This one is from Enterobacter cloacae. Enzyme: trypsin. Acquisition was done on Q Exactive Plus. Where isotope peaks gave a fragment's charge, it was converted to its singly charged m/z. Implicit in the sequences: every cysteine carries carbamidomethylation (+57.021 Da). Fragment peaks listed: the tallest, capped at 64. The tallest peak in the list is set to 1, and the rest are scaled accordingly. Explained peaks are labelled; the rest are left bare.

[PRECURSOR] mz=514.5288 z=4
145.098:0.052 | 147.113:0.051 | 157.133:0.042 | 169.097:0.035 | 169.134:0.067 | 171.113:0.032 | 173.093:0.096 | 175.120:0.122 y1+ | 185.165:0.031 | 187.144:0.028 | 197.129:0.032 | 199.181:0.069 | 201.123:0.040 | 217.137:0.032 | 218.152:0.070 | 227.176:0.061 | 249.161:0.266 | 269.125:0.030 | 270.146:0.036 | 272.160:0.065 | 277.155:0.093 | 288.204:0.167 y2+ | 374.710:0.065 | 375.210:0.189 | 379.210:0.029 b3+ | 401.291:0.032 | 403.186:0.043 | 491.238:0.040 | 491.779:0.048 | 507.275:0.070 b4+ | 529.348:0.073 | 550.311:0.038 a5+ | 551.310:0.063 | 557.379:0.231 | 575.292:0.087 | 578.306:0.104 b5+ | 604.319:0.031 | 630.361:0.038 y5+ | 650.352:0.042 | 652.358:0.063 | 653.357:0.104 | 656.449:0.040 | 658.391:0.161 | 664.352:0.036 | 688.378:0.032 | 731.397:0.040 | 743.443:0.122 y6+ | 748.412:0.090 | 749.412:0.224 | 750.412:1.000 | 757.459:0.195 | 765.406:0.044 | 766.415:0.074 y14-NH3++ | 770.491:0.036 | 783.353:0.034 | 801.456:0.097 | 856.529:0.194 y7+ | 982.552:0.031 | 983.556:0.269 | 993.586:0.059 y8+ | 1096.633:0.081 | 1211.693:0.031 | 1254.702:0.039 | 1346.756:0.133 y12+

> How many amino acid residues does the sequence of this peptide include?
The peptide has 18 residues.

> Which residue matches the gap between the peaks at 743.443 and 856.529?
The step is 113.086; leucine or isoleucine (L/I) has residue mass 113.084 and matches it.

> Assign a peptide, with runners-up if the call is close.
LHQQAMPANAHILINDLR (prob. 99%)